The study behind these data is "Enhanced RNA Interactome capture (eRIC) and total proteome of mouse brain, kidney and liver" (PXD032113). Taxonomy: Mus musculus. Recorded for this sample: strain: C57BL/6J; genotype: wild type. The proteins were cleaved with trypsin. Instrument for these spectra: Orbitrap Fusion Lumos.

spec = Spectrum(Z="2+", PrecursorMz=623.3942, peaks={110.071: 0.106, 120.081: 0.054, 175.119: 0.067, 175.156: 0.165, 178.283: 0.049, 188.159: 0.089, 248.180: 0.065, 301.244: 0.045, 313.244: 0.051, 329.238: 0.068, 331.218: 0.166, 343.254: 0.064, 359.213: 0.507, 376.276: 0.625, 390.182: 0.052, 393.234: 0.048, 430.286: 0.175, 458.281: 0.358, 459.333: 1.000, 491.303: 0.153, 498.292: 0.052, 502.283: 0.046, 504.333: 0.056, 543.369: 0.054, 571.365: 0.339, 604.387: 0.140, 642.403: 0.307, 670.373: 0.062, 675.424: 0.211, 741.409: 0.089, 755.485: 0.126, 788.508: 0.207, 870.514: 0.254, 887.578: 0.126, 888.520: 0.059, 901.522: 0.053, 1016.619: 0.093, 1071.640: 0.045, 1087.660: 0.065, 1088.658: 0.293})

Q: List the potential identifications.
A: [TMT6plex]-EVLAIDK[TMT6plex], high, 90%

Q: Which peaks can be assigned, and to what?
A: 376.276: y1; 359.213: b1; 458.281: b2; 571.365: b3; 642.403: b4; 870.514: b6; 675.424: y4; 788.508: y5; 430.286: a2; 331.218: a1; 491.303: y2; 604.387: y3; 755.485: b5; 887.578: y6; 543.369: a3

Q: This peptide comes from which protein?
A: TBC1 domain family member 8B (Tbc1d8b, A3KGB4), residues 345 to 351 (other genes whose proteins hold it: 1).